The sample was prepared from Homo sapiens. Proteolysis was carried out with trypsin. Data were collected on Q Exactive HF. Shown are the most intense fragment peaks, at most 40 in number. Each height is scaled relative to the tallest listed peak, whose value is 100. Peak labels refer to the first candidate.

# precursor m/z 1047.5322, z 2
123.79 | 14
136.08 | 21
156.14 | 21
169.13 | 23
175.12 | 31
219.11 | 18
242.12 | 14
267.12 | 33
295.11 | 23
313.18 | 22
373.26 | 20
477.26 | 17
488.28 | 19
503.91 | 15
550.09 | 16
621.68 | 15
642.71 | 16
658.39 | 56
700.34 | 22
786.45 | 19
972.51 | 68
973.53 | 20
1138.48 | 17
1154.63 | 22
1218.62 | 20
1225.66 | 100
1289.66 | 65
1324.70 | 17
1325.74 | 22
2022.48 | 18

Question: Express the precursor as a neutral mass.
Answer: Applying (m/z − 1.00728) × 2 yields 2093.050 Da.

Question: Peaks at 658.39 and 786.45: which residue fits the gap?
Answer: Subtraction gives 128.06, which matches the residue mass of glutamine (Q) (128.06).

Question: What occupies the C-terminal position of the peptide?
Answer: The residue is arginine (R).

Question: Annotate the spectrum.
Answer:
  1225.66 y11-CH4SO
  972.51 y8
  1289.66 y11
  658.39 y6
  267.12 a2
  175.12 y1
  295.11 b2
  1154.63 y10-CH4SO
  136.08 imm Y
  1218.62 y10
  373.26 y3
  488.28 y4
  786.45 y7

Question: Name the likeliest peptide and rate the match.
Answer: YMASGPVVAM[Oxidation]VWQGLDVVR
Confidence: 0.99
Not ruled out: none close